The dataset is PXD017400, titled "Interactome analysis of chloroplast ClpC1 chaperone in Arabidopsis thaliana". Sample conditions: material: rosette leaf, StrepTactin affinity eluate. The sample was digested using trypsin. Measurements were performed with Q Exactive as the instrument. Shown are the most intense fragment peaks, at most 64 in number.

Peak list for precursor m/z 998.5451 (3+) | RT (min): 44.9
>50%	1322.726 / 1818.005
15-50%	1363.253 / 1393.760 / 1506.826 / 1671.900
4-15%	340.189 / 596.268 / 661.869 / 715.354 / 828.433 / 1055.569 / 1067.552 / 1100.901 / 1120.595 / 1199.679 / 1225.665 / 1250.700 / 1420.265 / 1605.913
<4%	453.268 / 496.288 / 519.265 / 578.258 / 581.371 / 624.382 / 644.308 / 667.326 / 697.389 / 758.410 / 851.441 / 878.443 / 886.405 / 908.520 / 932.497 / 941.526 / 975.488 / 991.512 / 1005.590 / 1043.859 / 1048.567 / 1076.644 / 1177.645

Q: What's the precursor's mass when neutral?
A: Subtract 1.00728 from the m/z and multiply the result by 3: 2992.613 Da.

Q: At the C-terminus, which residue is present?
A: Arginine (R)

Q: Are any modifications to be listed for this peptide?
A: No, none to report.

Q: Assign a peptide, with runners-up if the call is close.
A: GPNPETPEILKPDVIAPGLNILAAWPDR
Confidence: confident, 99%

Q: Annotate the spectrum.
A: 644.308 y5 | 715.354 y6 | 828.433 y7 | 941.526 y8 | 1055.569 y9 | 1225.665 y11 | 1322.726 y12 | 661.869 y12++ | 1393.760 y13 | 697.389 y13++ | 1506.826 y14 | 1605.913 y15 | 1818.005 y17 | 1199.679 y22++ | 1363.253 y25++ | 1420.265 y26++ | 596.268 b6 | 1671.900 b16 | 578.258 b6-H2O | 340.189 internal PEI | 453.268 internal PEIL | 581.371 internal PEILK | 667.326 internal PETPEI

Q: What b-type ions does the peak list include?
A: b6 and b16.

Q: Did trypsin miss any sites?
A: Missed sites: 0.

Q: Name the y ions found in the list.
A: y5, y6, y7, y8, y9, y11, y12, y13, y14, y15, y17, y22, y25 and y26.

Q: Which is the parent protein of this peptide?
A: Subtilisin-like protease SBT1.5 (SBT1.5, Q9LUM3), residues 500 to 527 (not unique: other genes encoding it, 4).